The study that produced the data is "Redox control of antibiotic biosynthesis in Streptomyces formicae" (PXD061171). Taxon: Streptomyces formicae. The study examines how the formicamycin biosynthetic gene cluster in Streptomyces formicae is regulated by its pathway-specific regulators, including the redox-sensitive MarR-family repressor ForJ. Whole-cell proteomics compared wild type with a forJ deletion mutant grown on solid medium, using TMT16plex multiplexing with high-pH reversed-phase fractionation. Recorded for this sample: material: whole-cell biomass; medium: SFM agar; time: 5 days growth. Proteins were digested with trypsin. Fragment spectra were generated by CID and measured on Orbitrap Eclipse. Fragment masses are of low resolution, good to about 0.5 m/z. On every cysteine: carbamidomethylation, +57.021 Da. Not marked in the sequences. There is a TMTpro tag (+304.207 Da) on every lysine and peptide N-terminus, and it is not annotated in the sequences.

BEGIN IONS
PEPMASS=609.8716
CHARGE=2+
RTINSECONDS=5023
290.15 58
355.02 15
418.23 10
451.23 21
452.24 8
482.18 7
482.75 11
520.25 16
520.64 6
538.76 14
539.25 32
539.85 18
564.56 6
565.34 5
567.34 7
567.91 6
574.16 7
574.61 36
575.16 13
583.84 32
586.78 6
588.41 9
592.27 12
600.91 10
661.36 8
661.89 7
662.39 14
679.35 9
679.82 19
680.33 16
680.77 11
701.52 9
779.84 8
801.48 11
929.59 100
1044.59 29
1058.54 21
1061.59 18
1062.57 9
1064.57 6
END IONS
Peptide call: LAVLLDDR
Assignment confidence: 98%
Molecular formula: C48[13C]7H96N12[15N]2O16
Calculated mass: 1217.7304 Da
Mass error: -1.5 ppm
Intensity explained: 36%
Backbone bonds with an ion: 5 of 7
Measured neutral mass: 1217.729 Da
Order taken from the database: A2-V3, L5-D6
Peak assignments:
* 290.15 = y2
* 418.23 = b1
* 588.41 = b3
* 600.91 = prec-18^2
* 701.52 = b4
* 801.48 = y7
* 929.59 = b6
* 1044.59 = b7